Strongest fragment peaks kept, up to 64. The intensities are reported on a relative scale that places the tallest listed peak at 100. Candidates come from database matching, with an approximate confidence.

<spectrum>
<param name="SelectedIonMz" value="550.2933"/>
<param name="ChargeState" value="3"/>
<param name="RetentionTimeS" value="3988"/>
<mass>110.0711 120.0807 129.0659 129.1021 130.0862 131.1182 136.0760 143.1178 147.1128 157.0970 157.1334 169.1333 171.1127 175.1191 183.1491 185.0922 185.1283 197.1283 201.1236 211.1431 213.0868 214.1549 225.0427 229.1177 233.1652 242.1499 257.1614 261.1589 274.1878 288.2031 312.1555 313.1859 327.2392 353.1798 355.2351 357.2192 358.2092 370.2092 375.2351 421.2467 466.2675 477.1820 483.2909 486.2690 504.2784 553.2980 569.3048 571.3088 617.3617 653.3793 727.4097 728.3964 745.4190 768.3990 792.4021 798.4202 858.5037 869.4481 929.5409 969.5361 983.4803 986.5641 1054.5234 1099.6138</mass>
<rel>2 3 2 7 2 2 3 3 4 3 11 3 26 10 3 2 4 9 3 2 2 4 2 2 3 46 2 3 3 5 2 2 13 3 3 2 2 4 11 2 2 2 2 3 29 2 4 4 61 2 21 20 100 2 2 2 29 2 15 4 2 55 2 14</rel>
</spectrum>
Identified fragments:
m/z 110.0711: imm(H)
m/z 175.1191: y1
m/z 183.1491: a2
m/z 211.1431: b2
m/z 261.1589: y4-NH3++
m/z 288.2031: y2
m/z 653.3793: y5
m/z 768.3990: y6
m/z 869.4481: y7
m/z 983.4803: y8
m/z 1054.5234: y9
First choice: IPPSSLANTDDIHLR (0.90)
Modified residues: none
Monoisotopic mass: 1647.8580 Da
Cleavages seen: 8 of 14
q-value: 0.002
Protein: Coatomer subunit delta (g.27592, A0A1B6FY90)
Protein positions: 271-285
Neutral mass: 1647.858 Da

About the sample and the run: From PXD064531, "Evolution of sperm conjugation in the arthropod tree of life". Experimental condition: organism: Cuerna striata; material: spermatostyles (pooled from several males); extract: SDS-PAGE gel slice, in-gel tryptic digest; fraction: gel slice 3. Enzymatic digestion was performed using trypsin. Acquisition was done on Orbitrap Fusion Lumos.